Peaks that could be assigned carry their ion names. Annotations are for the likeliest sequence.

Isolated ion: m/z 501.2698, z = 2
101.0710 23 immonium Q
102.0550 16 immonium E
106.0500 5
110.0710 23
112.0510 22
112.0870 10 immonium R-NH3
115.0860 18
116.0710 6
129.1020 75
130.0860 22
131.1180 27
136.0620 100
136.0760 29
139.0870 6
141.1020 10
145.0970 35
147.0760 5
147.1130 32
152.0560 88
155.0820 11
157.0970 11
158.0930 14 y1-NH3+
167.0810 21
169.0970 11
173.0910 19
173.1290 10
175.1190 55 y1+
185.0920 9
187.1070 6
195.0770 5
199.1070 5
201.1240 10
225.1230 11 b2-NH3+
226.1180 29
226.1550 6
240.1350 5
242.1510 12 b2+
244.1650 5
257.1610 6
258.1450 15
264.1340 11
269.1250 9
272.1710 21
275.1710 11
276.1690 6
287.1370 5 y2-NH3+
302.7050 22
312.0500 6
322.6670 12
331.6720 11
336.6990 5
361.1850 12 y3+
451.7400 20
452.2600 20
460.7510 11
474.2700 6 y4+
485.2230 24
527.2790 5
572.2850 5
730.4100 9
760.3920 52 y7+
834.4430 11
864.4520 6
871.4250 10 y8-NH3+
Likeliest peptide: LQGTQLGER
Reliability: 0.90
Theoretical neutral mass: 1000.5302 Da
Mass error: -5.1 ppm
Matched intensity: 20%
Backbone bonds with an ion: 4 of 8
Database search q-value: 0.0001
Protein: Nucleic acid-binding protein (NCU16466, V5IRR9)
Protein's organism: Neurospora crassa
Measured neutral mass: 1000.525 Da
Order taken from the database: L1-Q2, G3-Q5, G7-E8

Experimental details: Material from Neurospora crassa was analysed. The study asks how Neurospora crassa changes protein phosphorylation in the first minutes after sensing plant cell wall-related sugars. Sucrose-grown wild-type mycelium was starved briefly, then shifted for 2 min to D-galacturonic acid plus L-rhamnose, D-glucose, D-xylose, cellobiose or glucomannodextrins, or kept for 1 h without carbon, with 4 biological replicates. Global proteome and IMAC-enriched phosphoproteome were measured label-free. The peptides come from proteins digested with trypsin. The peptides were measured on Q Exactive.